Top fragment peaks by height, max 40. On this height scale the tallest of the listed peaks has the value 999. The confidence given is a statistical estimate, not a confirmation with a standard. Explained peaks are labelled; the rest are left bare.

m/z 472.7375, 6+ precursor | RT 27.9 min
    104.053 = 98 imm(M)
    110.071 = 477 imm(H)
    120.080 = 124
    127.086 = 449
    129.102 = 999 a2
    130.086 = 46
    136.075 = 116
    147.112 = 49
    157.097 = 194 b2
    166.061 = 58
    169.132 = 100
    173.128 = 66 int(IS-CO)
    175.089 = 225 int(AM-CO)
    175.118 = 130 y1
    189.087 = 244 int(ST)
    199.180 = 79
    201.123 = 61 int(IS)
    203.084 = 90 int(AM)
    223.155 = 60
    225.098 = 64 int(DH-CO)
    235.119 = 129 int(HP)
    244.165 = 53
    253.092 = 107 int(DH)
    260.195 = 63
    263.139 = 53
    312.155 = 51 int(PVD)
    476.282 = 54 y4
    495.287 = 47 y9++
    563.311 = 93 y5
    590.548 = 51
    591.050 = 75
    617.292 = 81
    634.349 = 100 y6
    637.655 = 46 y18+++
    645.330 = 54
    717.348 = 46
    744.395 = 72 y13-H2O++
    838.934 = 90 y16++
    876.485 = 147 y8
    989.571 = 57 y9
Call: GVAMNPVDHPHGGGNHQHIGK[Carbamidomethyl]ASTISR, probability 40%
Neutral mass: 2830.381 Da

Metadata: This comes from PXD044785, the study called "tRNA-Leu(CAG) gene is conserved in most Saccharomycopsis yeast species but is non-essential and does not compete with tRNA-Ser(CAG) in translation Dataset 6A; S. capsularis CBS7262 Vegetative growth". Sample: Saccharomycopsis capsularis. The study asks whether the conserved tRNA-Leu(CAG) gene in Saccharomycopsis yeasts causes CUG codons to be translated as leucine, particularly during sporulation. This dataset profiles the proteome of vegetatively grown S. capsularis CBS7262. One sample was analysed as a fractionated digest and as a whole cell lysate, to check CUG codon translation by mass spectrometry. Cells scraped from YPD agar; Preomics iST lysis, LysC/trypsin digestion, optional iST column fractionation; C18 nanoLC (60 min for fractions, 180 min for whole lysate) on Q Exactive, DDA top-12 HCD. Conditions of this sample: strain: CBS7262; material: cells; time: vegetative growth, 3 days; medium: YPD agar. Peptides were generated by digestion with trypsin. Mass spectrometer: Q Exactive. Fragmentation method: HCD.